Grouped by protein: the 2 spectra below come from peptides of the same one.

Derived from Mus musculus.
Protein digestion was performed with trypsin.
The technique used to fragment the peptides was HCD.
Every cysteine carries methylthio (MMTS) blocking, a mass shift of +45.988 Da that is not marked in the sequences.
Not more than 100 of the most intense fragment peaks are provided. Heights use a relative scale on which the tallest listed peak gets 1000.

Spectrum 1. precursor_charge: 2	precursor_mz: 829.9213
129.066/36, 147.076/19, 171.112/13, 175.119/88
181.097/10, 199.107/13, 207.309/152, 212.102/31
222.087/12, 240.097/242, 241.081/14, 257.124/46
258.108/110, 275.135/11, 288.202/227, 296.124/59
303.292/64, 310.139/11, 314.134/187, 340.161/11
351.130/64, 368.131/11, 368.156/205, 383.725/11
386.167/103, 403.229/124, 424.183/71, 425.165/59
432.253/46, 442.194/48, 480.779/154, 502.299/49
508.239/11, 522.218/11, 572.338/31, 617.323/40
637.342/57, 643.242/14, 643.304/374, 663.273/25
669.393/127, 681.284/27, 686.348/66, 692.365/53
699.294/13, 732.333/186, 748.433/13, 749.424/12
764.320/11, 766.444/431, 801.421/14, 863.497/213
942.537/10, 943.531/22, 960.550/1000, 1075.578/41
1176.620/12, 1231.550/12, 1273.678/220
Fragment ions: {"171.112": "internal PT-CO", "181.097": "internal PT-H2O", "199.107": "internal PT", "240.097": "b2-H2O+", "241.081": "b2-NH3+", "257.124": "internal QQ", "258.108": "b2+", "296.124": "internal PTD-H2O", "310.139": "internal DPP", "314.134": "internal PTD", "368.156": "b3-H2O+", "383.725": "y7++", "386.167": "b3+", "432.253": "y8++", "442.194": "internal QPTD", "480.779": "y9++", "508.239": "internal PTDPP", "572.338": "y5+", "637.342": "y12++", "669.393": "y6+", "681.284": "b6-H2O+", "692.365": "y13-H2O++", "699.294": "b6+", "748.433": "y7-H2O+", "749.424": "y7-NH3+", "766.444": "y7+", "863.497": "y8+", "942.537": "y9-H2O+", "943.531": "y9-NH3+", "960.550": "y9+", "1075.578": "y10+", "1176.620": "y11+", "1273.678": "y12+"}
Peptide call: EQQPTDPPPPPTNLK (confident)

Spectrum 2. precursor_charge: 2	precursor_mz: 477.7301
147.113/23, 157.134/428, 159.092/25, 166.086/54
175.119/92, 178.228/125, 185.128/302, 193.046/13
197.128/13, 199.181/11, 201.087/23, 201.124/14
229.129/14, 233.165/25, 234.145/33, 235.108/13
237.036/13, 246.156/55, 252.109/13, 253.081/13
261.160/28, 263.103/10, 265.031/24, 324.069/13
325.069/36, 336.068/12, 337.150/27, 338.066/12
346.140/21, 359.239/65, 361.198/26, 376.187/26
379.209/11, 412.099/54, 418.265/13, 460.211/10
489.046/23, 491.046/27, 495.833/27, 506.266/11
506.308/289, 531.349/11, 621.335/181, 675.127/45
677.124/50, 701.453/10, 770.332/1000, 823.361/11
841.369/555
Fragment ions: {"157.134": "a2+", "175.119": "y1+", "185.128": "b2+", "229.129": "y2-NH3+", "233.165": "internal FL-CO", "235.108": "internal DF-CO", "237.036": "internal CD-CO", "246.156": "y2+", "261.160": "internal FL", "263.103": "internal DF", "265.031": "internal CD", "336.068": "internal ACD", "359.239": "y3+", "376.187": "internal DFL", "412.099": "internal CDF", "506.308": "y4+", "621.335": "y5+", "770.332": "y6+", "823.361": "y7-H2O+", "841.369": "y7+"}
Peptide call: LACDFLAR (confident)

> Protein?
pre-rRNA 2'-O-ribose RNA methyltransferase FTSJ3 (Ftsj3, Q9DBE9).

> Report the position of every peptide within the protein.
LACDFLAR (143-150), EQQPTDPPPPPTNLK (557-571).

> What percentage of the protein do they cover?
Coverage = 23/838 residues = 3%.